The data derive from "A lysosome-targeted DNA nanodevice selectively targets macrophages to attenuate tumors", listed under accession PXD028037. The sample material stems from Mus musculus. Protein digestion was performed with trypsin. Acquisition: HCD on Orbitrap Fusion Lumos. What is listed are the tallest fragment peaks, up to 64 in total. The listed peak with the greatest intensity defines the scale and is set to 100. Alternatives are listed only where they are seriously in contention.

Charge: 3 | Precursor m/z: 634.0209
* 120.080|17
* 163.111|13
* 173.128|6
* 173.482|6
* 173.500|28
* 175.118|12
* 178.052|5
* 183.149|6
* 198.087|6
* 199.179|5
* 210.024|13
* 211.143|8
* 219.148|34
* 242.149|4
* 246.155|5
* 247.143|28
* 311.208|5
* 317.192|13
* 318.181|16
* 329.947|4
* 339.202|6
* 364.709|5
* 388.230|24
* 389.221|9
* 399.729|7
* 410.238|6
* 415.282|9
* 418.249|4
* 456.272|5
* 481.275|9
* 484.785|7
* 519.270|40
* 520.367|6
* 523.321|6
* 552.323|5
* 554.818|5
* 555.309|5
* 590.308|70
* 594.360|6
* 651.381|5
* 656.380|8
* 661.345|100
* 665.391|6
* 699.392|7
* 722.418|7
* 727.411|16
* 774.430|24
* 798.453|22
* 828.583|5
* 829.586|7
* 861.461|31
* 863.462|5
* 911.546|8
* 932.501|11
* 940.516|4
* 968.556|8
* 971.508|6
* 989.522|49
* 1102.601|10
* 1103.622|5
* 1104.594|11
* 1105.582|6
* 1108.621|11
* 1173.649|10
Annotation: y1 at 175.118 | y2 at 246.155 | y3 at 317.192 | y4 at 388.230 | y5 at 519.270 | y6 at 590.308 | y7 at 661.345 | y8 at 774.430 | y9 at 861.461 | y10 at 932.501 | y11 at 989.522 | y12 at 1102.601 | y13 at 1173.649 | b2 at 247.143 | b3 at 318.181 | b4 at 389.221 | b7 at 656.380 | b8 at 727.411 | b9 at 798.453 | b10 at 911.546 | b11 at 968.556 | y11-H2O at 971.508 | b13-H2O at 1108.621 | a2 at 219.148 | internal-PL-CO at 183.149 | internal-PL at 211.143 | internal-ALG at 242.149 | internal-AGPL at 339.202 | internal-PLAALG at 523.321 | immonium F at 120.080
Candidates, best first:
#1 VFAAGPLAALGASLAAMAAAR: 99%
Theoretical neutral mass: 1899.0400 Da
Backbone bonds with an ion: 17 of 20
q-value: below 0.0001
Neutral mass: 1899.041 Da
Residues the ladder does not order: V1-F2, G5-L7